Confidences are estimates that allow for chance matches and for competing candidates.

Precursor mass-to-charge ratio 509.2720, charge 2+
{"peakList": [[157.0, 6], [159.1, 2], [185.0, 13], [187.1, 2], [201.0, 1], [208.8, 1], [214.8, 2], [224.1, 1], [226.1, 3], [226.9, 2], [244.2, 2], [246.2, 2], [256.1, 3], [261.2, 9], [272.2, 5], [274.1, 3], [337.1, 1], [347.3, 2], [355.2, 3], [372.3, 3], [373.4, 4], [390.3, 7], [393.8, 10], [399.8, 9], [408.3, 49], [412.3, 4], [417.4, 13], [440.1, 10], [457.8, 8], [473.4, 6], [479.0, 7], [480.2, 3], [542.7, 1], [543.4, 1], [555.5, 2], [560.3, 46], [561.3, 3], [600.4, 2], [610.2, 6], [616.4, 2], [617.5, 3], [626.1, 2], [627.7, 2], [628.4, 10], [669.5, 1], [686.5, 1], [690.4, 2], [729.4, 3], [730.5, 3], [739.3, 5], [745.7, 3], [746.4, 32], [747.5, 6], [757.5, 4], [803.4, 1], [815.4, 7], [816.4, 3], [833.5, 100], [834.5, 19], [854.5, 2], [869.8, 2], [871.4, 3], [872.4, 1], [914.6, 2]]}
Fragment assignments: y2 261.2 | y3 390.3 | y5 560.3 | y6 746.4 | y7 833.5 | y7^2+ 417.4 | b2 185.0 | b3 272.2 | b6 628.4 | b7 757.5 | b8 871.4 | y7-H2O 815.4 | y7-H2O^2+ 408.3 | y5 isotope 561.3 | y6 isotope 747.5 | y7 isotope 834.5 | b8 isotope 872.4
Peptide candidates: {"ALSWGLENK": 0.99}
Modified residues: none; Formula: C46H72N12O14; Backbone bonds with an ion: 6 of 8; Protein's organism: Bacillus subtilis; Order taken from the database: A1-L2, G5-L6

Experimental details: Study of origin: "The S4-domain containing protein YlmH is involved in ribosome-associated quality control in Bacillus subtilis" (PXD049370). Species sampled: Bacillus subtilis subsp. subtilis str. 168. Sample details: strain: 168; material: cells; medium: LB; extract: anti-FLAG affinity pull-down, in-gel tryptic digest. Digestion protease: trypsin. Tandem mass spectra were obtained on Q Exactive Plus. The fragment scans are low resolution (about ±0.5 m/z).